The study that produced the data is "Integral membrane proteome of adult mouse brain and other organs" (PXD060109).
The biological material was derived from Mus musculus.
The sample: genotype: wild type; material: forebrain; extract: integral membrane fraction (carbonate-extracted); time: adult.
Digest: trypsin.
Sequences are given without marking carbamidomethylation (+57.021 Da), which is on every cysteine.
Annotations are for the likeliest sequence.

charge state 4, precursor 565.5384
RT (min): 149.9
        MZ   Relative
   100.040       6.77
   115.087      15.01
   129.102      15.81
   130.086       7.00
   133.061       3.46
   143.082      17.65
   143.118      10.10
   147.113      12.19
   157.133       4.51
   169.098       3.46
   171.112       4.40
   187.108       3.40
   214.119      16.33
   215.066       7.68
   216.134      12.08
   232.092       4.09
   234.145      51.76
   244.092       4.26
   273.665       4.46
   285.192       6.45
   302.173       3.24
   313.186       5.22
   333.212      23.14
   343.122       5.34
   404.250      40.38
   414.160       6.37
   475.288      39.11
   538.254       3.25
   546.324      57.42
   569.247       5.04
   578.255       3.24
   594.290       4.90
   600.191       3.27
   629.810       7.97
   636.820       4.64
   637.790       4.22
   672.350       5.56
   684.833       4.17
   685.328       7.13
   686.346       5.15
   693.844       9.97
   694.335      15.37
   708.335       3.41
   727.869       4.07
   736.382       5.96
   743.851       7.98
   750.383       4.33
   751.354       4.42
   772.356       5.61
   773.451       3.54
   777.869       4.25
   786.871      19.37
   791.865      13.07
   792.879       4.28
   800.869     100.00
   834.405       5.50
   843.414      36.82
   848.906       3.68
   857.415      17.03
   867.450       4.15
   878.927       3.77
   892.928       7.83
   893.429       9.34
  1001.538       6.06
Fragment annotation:
mz,ion
115.087,internal AA-CO
129.102,y(1)-H2O
130.086,y(1)-NH3
143.082,internal AA
143.118,internal GI-CO
147.113,y(1)
169.098,internal VS-H2O
171.112,internal GI
187.108,internal VS
214.119,internal AAA
216.134,y(2)-H2O
234.145,y(2)
244.092,internal DQ
273.665,y(6)²⁺
313.186,internal QAL
333.212,y(3)
404.250,y(4)
475.288,y(5)
546.324,y(6)
569.247,b(10)-H2O²⁺
578.255,b(10)²⁺
708.335,b(12)²⁺
743.851,b(13)²⁺
772.356,b(14)²⁺
773.451,y(9)
791.865,b(15)-H2O²⁺
800.869,b(15)²⁺
848.906,b(16)-NH3²⁺
857.415,b(16)²⁺
892.928,b(17)²⁺
893.429,b(17)²⁺ 13C
Best hit: GDQALS[Phospho]FLKDFLAGGIAAAVSK, 0.80 or something else, 0.20